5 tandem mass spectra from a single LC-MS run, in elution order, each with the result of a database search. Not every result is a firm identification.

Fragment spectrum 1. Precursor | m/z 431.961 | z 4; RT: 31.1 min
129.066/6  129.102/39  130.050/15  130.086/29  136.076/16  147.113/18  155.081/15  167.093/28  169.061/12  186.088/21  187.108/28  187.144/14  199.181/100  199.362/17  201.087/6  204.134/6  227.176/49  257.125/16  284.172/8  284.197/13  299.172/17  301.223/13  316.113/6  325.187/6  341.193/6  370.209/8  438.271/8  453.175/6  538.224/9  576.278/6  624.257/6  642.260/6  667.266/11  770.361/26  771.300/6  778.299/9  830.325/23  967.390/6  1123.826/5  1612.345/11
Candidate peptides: {"LIGQAEDVEH[Carbamidomethyl]EYHK": "very low"}
Fragment annotation:
y1-H2O	129.102
y1-NH3	130.086
imm. Y	136.076
y1	147.113
internal GQ	186.088
a2	199.181
internal AE	201.087
b2	227.176
internal GQA	257.125
y2	284.172
b3	284.197
internal IGQ	299.172
internal AED	316.113
internal IGQA	370.209
internal EH[Carbamidomethyl]E	453.175
internal DVEH[Carbamidomethyl]	538.224
y4	576.278
internal H[Carbamidomethyl]EYH	624.257
y5	770.361

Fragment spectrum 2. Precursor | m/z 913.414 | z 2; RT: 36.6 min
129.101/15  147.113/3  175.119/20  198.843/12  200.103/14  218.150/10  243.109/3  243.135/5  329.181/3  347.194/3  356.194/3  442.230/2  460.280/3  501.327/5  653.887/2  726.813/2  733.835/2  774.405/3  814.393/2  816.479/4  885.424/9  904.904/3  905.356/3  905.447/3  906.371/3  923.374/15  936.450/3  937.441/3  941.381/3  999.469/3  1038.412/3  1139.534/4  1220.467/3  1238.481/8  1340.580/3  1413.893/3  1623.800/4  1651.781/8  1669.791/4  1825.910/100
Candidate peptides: {"LDKENAVDEADQLEAK and a potassium ion in place of a proton (+37.956 Da), position not fixed by the fragments": "high"}
Fragment annotation:
y1-H2O	129.101
y1	147.113
y2	218.150
y3-H2O	329.181
y3	347.194
internal QLEA	442.230
y4	460.280
y13-NH3++	726.813
y7	774.405
b8	885.424
precursor-NH3++	904.904
y8-H2O	923.374
y8	941.381
y9-H2O	1038.412
b11-H2O	1220.467
b11	1238.481
y12	1340.580

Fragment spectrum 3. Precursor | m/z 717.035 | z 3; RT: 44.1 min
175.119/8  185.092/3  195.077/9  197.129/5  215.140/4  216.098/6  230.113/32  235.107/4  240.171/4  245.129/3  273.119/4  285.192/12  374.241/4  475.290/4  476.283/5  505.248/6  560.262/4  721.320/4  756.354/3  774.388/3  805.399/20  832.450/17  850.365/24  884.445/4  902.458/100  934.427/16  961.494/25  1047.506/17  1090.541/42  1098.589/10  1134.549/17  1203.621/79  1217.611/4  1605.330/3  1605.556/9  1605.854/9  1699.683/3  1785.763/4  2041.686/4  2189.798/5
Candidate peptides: {"[Carbamidomethyl]-VKPFLM[Oxidation]SEEIPSDQTGAVK": "very low", "[Carbamidomethyl]-VKP[Oxidation]FLMSEEIPSDQTGAVK": "very low"}
Fragment annotation (first sequence):
internal TGA	230.113
b2	285.192
y4	374.241
y5	475.290
internal PFLM[Oxidation]	505.248
internal PFLM[Oxidation]SE	721.320
y8	805.399
y9	902.458
b9	1134.549

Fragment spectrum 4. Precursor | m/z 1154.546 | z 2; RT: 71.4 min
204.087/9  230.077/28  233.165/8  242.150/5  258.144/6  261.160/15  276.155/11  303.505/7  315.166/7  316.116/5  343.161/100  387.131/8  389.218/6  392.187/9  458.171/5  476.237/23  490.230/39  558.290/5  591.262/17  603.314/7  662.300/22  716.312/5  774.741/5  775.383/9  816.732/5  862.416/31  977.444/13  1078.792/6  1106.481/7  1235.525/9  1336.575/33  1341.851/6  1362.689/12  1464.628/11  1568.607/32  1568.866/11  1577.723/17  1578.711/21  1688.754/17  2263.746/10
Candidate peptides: {"NDLFLQLQTEQ[Deamidated]DSLADAEEK": "very high"}
Fragment annotation:
b2	230.077
internal LF-CO	233.165
internal LQ	242.150
y2-H2O	258.144
internal LF	261.160
y2	276.155
a3	315.166
internal DAE	316.116
b3	343.161
internal FLQ	389.218
y4	476.237
b4	490.230
y5	591.262
b5	603.314
y6	662.300
y7	775.383
y8	862.416
y9	977.444
y10	1106.481
y11	1235.525
y12	1336.575
y13	1464.628
y14	1577.723
y15-NH3	1688.754

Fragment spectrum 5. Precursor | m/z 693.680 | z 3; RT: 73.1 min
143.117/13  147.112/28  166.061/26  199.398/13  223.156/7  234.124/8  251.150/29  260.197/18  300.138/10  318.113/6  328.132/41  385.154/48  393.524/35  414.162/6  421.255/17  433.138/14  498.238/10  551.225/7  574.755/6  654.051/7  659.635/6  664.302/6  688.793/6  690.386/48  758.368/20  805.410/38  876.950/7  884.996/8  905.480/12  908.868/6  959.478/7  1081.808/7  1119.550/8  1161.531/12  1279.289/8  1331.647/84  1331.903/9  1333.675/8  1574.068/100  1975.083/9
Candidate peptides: {"C[Pyro-carbamidomethyl]ALGIIHPNSDIDGMEILK": "moderate"}
Fragment annotation:
y1	147.112
internal IH-CO	223.156
internal IH	251.150
y2	260.197
a3	300.138
internal GME	318.113
b3	328.132
b4	385.154
internal PNSD	414.162
internal GIIH	421.255
internal DGME	433.138
b5	498.238
y6	690.386
y7	805.410
b9	959.478
b11	1161.531
y12	1331.647

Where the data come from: Source species: Schistosoma mansoni. Digested with trypsin.